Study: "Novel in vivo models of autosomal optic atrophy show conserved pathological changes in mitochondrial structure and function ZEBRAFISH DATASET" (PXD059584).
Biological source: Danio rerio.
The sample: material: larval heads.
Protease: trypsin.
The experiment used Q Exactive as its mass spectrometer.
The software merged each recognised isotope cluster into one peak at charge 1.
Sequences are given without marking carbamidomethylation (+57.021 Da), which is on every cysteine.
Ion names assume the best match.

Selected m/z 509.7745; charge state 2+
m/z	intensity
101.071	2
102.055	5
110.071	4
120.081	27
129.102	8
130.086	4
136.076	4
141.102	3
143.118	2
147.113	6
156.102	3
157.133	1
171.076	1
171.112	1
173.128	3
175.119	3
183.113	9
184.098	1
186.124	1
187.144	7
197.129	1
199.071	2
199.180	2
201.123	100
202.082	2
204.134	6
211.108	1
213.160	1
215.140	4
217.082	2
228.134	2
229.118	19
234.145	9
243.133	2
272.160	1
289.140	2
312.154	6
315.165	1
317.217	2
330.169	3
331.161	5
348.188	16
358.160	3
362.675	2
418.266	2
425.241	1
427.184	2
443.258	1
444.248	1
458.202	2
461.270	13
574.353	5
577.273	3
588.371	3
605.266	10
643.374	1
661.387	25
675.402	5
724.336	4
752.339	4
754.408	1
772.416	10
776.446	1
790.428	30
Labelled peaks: 147.11 -> y1 +K, 234.15 -> y2 +S, 348.19 -> y3 +N, 461.27 -> y4 +L, 574.35 -> y5 +L, 661.39 -> y6 +S, 790.43 -> y7 +E, 229.12 -> b2 +DL, 358.16 -> b3 +E, 129.10 -> y1-H2O, 130.09 -> y1-NH3, 331.16 -> y3-NH3, 443.26 -> y4-H2O, 444.25 -> y4-NH3, 643.37 -> y6-H2O, 772.42 -> y7-H2O, 211.11 -> b2-H2O, 427.18 -> b4-H2O, 201.12 -> a2, 330.17 -> a3, 199.07 -> internal ES-H2O, 202.08 -> internal NS, 215.14 -> internal LE-CO, 217.08 -> internal ES, 228.13 -> internal LN, 243.13 -> internal LE, 315.17 -> internal LNS, 102.06 -> imm. E
Proposed sequence: DLESLLNSK (very high, 99%)
Calculated monoisotopic mass: 1017.5342 Da | Bond coverage: 7 of 8 | Species: Danio rerio | Measured neutral mass: 1017.534 Da | Order not shown by the fragments: D1-L2